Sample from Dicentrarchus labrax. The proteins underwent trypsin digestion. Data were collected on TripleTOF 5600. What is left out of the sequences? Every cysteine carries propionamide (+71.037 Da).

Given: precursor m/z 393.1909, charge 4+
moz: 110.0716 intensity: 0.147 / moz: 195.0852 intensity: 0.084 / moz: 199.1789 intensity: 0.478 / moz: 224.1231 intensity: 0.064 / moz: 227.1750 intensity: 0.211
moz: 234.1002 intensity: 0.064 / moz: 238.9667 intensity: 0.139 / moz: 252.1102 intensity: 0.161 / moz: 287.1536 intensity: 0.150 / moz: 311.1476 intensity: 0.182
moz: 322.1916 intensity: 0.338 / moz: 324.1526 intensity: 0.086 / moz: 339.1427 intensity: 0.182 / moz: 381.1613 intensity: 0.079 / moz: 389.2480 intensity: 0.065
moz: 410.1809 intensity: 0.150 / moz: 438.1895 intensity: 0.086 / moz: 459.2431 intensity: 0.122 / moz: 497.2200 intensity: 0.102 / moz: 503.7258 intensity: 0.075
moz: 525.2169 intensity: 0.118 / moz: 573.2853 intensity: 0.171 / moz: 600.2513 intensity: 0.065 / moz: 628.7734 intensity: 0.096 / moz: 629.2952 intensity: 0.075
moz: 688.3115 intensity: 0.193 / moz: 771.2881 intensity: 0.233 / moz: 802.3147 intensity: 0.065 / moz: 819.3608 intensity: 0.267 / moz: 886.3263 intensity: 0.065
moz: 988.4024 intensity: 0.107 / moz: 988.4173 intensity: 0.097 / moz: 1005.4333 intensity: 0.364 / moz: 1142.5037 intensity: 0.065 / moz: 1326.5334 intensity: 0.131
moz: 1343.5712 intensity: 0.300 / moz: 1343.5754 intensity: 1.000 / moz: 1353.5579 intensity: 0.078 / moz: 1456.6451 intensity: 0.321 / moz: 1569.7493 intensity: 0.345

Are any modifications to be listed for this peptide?
Modifications to report: none.

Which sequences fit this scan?
1. LLSGGHWMDNHFR	99%

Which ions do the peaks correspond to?
- 199.1789: a2
- 1005.4333: y7
- 322.1916: y2
- 1456.6451: y12
- 1343.5712: y11
- 819.3608: y6
- 227.1750: b2
- 688.3115: y5
- 339.1427: int. SGGH
- 573.2853: y4
- 252.1102: int. NH
- 287.1536: y4++
- 410.1809: y6++
- 110.0716: imm(H)
- 1326.5334: y11-NH3
- 459.2431: y3
- 988.4024: y7-NH3
- 628.7734: y10++
- 438.1895: int. GGHW
- 195.0852: int. GH
- 600.2513: y9++
- 802.3147: y6-NH3
- 1142.5037: y8

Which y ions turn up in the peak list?
y2, y3, y4, y5, y6, y7, y8, y9, y10, y11 and y12.